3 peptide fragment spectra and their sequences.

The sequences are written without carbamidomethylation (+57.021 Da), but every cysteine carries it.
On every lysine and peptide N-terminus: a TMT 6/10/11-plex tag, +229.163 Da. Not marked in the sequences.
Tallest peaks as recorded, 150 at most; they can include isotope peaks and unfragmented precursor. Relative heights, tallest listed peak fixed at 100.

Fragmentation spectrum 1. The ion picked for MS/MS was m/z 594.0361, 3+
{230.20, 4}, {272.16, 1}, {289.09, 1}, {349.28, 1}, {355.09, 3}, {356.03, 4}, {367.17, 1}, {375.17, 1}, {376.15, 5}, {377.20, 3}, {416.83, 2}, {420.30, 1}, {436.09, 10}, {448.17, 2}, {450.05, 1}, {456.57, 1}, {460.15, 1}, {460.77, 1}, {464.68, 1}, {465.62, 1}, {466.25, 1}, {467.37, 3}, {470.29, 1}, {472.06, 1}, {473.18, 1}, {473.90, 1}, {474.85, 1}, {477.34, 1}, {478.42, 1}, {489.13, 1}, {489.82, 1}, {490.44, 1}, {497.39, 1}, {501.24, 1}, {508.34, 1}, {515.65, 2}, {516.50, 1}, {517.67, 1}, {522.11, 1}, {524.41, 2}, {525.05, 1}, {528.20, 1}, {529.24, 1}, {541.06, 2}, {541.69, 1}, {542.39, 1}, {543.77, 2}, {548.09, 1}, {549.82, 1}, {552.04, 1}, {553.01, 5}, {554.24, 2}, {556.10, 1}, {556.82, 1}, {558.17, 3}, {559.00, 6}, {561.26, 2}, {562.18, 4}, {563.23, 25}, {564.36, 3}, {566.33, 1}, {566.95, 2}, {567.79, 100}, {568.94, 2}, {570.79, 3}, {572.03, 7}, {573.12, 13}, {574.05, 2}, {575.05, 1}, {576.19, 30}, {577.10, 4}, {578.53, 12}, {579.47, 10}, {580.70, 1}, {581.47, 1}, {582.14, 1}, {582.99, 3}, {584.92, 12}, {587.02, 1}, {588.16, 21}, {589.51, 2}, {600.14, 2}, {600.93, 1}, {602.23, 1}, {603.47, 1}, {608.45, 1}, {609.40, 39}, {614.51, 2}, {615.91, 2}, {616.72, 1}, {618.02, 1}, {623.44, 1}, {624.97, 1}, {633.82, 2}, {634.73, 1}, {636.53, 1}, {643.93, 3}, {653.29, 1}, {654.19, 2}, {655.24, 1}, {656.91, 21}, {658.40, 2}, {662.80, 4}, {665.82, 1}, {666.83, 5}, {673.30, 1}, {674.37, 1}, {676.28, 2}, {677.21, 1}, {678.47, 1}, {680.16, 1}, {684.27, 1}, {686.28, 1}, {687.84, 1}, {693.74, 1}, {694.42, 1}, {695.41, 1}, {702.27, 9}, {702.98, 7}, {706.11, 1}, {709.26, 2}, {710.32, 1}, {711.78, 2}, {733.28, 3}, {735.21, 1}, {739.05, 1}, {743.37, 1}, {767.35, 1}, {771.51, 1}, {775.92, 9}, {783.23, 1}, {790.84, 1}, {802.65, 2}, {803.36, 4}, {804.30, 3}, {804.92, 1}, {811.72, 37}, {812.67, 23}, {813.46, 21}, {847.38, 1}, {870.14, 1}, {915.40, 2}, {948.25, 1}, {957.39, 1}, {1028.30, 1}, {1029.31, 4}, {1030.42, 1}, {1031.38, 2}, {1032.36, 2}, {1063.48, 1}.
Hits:
1. FADIGNTVKK [very strong]
Calculated monoisotopic mass: 1779.0863 Da | Matched intensity: 20% | Protein match: Uridine 5'-monophosphate synthase (Umps, P13439) | Protein positions: 315-324 | Precursor neutral mass: 1779.086 Da
Identified fragments: y1 at 376.15; y3++ at 416.83; y4++ at 467.37; y6++ at 553.01; b3 at 563.23; b3 M+1 at 564.36; p-H2O+++ at 588.16; y7++ at 609.40; y8++ at 666.83; y9++ at 702.27; b5 at 733.28

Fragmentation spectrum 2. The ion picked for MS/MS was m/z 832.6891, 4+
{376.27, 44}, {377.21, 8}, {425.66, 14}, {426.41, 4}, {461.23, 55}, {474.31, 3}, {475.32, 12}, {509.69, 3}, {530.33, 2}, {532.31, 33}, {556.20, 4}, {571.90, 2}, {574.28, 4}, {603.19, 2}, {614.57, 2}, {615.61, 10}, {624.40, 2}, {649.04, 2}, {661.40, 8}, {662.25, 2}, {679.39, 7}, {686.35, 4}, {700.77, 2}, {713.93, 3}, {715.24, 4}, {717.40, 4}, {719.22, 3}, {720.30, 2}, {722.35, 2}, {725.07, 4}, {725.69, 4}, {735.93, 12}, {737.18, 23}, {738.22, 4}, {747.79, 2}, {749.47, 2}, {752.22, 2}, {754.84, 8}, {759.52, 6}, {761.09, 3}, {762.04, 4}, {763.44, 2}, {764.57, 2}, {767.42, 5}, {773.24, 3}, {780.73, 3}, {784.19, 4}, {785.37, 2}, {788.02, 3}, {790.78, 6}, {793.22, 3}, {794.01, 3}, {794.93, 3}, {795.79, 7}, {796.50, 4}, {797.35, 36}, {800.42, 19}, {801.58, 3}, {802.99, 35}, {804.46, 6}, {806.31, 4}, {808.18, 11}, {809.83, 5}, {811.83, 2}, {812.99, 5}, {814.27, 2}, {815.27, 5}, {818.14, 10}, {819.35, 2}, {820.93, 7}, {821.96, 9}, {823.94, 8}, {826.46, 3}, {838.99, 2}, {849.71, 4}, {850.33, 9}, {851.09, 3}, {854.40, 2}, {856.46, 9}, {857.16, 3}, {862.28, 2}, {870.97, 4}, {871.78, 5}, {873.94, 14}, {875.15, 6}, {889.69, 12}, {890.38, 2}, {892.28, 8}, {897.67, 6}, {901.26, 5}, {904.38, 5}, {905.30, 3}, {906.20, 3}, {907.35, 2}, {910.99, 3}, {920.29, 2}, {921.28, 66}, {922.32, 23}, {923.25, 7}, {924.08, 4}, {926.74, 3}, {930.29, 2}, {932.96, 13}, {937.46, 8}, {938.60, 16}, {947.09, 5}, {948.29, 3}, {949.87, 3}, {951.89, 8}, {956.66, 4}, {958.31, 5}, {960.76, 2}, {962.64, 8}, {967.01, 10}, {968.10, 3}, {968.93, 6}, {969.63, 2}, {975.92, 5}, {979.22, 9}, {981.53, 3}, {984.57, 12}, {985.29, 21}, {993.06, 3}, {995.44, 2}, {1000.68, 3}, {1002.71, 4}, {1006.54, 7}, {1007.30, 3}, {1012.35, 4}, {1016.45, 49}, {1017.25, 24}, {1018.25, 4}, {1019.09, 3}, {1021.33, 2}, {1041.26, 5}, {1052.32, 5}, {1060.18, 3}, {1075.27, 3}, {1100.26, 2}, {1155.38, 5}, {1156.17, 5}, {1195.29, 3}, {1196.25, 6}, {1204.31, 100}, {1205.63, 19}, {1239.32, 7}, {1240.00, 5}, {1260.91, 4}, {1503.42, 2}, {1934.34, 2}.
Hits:
1. GSVTYIAPPGNYDASDVVLELEFEGVK [strong]
Calculated monoisotopic mass: 3326.7328 Da | Matched intensity: 37% | Protein match: V-type proton ATPase catalytic subunit A (Atp6v1a, P50516) | Protein positions: 174-200 | Precursor neutral mass: 3326.727 Da
Identified fragments: y1 at 376.27; y1 M+1 at 377.21; b6++ at 425.66; b7++ at 461.23; y2 at 475.32; y3 at 532.31; b4 at 574.28; y4 at 661.40; y4 M+1 at 662.25; b5 at 737.18; b5 M+1 at 738.22; y5 at 808.18; b14++ at 818.14; b6 at 850.33; y14-NH3++ or y14-H2O++ at 873.94; b7 at 921.28; b7 M+1 at 922.32; y6 at 937.46; y20++ at 1204.31

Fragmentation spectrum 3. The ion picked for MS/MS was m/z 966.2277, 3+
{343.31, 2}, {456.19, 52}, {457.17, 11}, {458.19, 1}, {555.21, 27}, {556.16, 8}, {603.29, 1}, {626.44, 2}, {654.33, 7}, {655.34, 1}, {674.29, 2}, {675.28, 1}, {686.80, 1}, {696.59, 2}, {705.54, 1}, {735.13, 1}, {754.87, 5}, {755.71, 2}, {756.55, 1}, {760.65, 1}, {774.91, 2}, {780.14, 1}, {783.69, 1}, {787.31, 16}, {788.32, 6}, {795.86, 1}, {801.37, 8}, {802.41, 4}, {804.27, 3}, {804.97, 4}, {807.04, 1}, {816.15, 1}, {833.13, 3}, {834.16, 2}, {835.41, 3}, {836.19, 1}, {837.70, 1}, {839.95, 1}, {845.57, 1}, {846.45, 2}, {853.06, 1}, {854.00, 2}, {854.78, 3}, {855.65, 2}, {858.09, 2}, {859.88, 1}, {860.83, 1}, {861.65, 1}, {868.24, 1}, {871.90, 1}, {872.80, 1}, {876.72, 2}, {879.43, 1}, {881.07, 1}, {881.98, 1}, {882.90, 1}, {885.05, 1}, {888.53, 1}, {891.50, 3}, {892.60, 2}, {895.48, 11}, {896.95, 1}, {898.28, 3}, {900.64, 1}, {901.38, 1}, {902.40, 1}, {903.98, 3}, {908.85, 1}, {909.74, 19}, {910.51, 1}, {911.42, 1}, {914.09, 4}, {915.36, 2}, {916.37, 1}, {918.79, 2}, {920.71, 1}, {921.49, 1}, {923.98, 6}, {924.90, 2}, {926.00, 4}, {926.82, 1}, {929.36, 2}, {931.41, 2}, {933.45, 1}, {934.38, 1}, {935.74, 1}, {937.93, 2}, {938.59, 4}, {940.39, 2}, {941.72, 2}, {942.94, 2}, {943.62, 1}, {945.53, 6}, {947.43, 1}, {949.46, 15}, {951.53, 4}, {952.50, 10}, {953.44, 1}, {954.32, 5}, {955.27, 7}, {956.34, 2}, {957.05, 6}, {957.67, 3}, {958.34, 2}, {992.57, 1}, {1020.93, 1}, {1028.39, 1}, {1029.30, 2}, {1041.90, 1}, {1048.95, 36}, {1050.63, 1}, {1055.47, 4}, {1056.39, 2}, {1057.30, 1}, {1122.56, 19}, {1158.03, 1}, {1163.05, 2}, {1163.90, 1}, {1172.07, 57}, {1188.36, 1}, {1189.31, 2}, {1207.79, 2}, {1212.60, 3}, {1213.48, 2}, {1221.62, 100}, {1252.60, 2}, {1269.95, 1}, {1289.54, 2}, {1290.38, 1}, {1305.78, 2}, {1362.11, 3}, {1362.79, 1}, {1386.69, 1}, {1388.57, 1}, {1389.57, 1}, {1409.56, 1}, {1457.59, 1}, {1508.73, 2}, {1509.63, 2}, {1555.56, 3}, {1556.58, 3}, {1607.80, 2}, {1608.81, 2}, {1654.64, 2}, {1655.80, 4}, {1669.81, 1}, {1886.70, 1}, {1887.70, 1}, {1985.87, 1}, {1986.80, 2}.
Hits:
1. IIFALPGNPVSAVVTCNLFVVPALR [very strong]
Calculated monoisotopic mass: 2895.6611 Da | Matched intensity: 56% | Protein match: Gephyrin (Gphn, Q8BUV3) | Protein positions: 653-677 | Precursor neutral mass: 2895.661 Da
Identified fragments: y4 or b2 at 456.19; y5 at 555.21; y5 M+1 at 556.16; y6 at 654.33; y6 M+1 at 655.34; b4 at 674.29; b4 M+1 at 675.28; b13++ at 754.87; b5 at 787.31; b5 M+1 at 788.32; y7 at 801.37; y7 M+1 at 802.41; b16-H2O++ at 926.00; b18++ at 1048.95; b19++ at 1122.56; b20++ at 1172.07; b21++ or y23++ at 1221.62; b13 at 1508.73; b13 M+1 at 1509.63; b14 at 1607.80; b14 M+1 at 1608.81

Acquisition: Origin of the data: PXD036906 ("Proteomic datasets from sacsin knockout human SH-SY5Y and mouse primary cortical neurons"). Source species: Mus musculus. Proteins were cut into peptides with trypsin. Fragmentation type: CID. Fragment masses are of low resolution, good to about 0.5 m/z.